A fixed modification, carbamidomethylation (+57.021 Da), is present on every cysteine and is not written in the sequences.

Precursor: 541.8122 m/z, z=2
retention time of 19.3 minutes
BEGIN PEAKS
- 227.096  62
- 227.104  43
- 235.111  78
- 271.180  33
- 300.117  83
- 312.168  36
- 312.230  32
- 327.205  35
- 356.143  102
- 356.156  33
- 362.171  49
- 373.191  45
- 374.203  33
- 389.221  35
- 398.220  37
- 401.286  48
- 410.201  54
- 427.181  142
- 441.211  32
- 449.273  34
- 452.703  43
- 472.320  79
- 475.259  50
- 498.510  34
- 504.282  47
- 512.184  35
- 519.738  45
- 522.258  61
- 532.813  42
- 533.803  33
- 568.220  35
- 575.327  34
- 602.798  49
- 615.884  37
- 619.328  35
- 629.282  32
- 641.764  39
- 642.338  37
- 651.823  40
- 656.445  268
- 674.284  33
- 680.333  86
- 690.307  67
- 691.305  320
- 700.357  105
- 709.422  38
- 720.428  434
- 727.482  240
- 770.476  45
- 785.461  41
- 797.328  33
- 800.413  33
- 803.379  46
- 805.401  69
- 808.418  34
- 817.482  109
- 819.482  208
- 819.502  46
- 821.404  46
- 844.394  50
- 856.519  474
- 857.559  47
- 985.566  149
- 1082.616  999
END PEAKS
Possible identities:
1. PEEAIAAILR [secure]
Molecular formula: C48H83N13O15
Calculated mass: 1081.6132 Da
Precursor error: -3.1 ppm
Cleavages seen: 6 of 9
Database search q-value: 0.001
Protein's organism: Akkermansia muciniphila
Measured neutral mass: 1081.610 Da
Specificity: one end was not made by the enzyme
Stretches of unproven order: I5-A6, I8-R10
Fragment annotation: 227.104 is b2 | 271.180 is y2-NH3 | 356.143 is b3 | 401.286 is y3 | 427.181 is b4 | 472.320 is y4 | 522.258 is b5-H2O | 532.813 is precursor-H2O 2+ | 656.445 is y6 | 727.482 is y7 | 856.519 is y8 | 985.566 is y9 | 1082.616 is precursor

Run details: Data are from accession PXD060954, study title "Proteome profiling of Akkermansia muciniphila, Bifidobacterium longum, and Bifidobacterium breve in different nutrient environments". Derived from Akkermansia muciniphila ATCC BAA-835. Sample conditions: strain: ATCC BAA-835; treatment: monoculture; medium: BHI base medium; material: cell pellet; time: 24 h. Proteins were subjected to digestion with trypsin. Which instrument? timsTOF Pro.